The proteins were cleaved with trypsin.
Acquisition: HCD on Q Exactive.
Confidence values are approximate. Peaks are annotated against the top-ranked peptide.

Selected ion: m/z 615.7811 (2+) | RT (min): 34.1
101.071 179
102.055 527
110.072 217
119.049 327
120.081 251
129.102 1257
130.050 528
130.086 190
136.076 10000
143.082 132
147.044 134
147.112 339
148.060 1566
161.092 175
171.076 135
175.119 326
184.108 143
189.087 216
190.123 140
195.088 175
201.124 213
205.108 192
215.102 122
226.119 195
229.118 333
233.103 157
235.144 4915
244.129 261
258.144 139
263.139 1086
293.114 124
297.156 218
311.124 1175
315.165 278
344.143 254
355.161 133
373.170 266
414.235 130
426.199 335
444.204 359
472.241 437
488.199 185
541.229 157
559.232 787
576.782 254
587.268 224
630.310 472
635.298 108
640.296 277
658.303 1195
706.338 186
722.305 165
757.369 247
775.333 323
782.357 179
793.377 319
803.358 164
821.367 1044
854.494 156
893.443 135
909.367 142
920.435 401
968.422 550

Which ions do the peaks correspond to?
148.06: y1; 311.12: y2; 782.36: y6; 968.42: y8; 263.14: b2; 706.34: b6; 821.37: b7; 920.44: b8; 130.05: y1-H2O; 293.11: y2-H2O; 803.36: b7-H2O; 235.14: a2; 793.38: a7; 215.10: internal-DV; 244.13: internal-DK; 258.14: internal-KE; 315.17: internal-ADK; 344.14: internal-EDV; 355.16: internal-DKE-H2O; 373.17: internal-DKE; 414.24: internal-VADK; 472.24: internal-KEDV; 488.20: internal-DKED; 102.06: immonium E; 136.08: immonium Y

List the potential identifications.
YVADKEDVYE
Conf.: 99%